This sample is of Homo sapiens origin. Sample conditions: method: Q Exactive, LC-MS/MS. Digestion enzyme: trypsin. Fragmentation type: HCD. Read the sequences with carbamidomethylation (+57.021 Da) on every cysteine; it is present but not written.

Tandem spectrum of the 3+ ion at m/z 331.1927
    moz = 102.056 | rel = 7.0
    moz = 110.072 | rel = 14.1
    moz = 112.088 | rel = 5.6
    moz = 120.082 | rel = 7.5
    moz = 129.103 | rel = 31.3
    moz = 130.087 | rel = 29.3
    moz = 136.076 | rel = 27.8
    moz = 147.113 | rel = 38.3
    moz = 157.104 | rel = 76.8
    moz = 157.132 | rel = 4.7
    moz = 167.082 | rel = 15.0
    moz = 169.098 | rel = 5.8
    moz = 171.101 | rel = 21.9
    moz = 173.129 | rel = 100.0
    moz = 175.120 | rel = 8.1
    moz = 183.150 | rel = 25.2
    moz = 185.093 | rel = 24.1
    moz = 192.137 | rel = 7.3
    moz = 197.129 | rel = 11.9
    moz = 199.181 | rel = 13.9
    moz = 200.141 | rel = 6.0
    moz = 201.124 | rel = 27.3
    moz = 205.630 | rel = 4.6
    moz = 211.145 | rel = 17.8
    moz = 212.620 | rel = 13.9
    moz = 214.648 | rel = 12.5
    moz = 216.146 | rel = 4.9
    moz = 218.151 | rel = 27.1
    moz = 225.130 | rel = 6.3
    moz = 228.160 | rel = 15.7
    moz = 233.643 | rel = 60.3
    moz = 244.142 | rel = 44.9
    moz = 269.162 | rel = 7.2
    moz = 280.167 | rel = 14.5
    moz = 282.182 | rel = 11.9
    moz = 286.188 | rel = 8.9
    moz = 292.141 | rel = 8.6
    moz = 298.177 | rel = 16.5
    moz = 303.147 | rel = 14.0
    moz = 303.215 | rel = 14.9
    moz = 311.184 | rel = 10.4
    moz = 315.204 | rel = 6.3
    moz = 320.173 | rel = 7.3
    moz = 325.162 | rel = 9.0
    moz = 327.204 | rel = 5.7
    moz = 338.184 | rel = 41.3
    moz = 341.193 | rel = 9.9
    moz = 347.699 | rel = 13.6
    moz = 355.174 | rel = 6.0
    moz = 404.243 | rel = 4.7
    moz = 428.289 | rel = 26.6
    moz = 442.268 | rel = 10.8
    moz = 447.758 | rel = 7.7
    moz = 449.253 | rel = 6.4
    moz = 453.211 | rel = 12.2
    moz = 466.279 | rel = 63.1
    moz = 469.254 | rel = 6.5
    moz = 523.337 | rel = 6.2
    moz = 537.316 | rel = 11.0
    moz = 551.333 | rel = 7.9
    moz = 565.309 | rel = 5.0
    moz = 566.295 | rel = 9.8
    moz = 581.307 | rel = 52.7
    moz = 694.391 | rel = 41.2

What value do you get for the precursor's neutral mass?
By the relation M = (m/z − 1.00728) × 3, M is 990.556 Da.

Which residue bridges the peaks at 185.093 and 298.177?
Measured gap 113.084 versus residue mass 113.084: a match to leucine or isoleucine (L/I).

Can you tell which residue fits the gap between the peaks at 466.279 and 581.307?
The residue mass of aspartate (D) is 115.027, which matches the gap of 115.028.

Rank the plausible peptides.
#1 PSLIDYRK 99%

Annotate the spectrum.
112.088 = imm R-NH3 | 129.103 = y1-H2O+ | 130.087 = y1-NH3+ | 136.076 = imm Y | 147.113 = y1+ | 167.082 = b2-H2O+ | 185.093 = b2+ | 225.130 = y3-NH3++ | 233.643 = y3++ | 280.167 = b3-H2O+ | 286.188 = y2-NH3+ | 298.177 = b3+ | 303.215 = y2+ | 347.699 = y5++ | 404.243 = y6++ | 447.758 = y7++ | 449.253 = y3-NH3+ | 466.279 = y3+ | 581.307 = y4+ | 694.391 = y5+